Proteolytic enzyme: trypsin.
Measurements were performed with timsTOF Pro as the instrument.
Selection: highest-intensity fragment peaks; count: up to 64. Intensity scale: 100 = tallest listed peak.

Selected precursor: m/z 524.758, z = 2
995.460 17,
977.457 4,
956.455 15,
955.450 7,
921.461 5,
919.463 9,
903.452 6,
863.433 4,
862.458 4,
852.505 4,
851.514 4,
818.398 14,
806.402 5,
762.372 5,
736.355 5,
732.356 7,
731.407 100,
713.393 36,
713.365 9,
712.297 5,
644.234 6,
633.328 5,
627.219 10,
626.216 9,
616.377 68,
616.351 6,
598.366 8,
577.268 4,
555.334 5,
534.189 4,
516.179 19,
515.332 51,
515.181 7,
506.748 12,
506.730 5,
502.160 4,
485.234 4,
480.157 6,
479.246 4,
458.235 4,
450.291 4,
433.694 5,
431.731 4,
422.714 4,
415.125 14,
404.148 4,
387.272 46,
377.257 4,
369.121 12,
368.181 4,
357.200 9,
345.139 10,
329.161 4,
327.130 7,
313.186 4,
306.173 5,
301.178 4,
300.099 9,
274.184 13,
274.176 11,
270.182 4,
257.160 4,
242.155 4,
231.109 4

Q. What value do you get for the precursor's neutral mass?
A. 1047.501 Da, which is the difference m/z − 1.00728 multiplied by 2.

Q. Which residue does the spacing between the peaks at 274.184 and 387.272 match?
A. Subtraction gives 113.088, which matches the residue mass of leucine or isoleucine (L/I) (113.084).

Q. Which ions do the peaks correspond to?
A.
y2-17 257.160
y2 274.184
b3-18 300.099
internal-DTQ-18 327.130
internal-DTQ 345.139
y6-18^2 357.200
y3 387.272
b4-18 415.125
y7-18^2 422.714
y7^2 431.731
y4 515.332
b5-18 516.179
b5 534.189
y5-18 598.366
y5 616.377
b6-18 644.234
y6-18 713.393
y6 731.407
y7 862.458
y8 919.463

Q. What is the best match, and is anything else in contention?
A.
* EGMDTQLVR, 0.99

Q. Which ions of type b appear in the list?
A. b5.